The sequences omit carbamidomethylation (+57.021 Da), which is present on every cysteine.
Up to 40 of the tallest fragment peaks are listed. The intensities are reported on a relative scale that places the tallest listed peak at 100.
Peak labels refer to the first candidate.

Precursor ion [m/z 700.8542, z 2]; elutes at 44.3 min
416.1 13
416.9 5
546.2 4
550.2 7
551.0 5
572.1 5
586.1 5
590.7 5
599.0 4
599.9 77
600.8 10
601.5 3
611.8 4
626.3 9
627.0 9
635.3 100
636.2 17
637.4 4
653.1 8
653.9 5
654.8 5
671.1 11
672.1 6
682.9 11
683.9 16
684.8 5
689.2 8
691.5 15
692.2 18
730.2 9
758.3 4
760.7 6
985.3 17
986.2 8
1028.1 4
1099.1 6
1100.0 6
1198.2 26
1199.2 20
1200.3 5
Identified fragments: 599.9 b6, 1198.2 b13, 1199.2 b13+i, 985.3 y11, 691.5 prec-H2O²⁺, 416.1 b4, 671.1 b7, 600.8 b6+i, 730.2 y8, 653.1 b7-H2O, 986.2 y11+i, 1099.1 b12, 672.1 b7+i, 416.9 b4+i, 1028.1 b11
Likeliest peptide: TANEPSAGTQAAVAL
Chance of being right: 0.99
Modified residues: none
Molecular formula: C58H97N17O23
Precursor mass error: -0.3 ppm
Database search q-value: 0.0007
Cleavage: one end was not made by the enzyme
Residues whose order the peaks leave open: T1-E4, P5-S6, G8-A11, A14-L15

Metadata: The digesting enzyme was trypsin. Fragmentation mode: CID. Fragment m/z values are accurate only to about 0.5.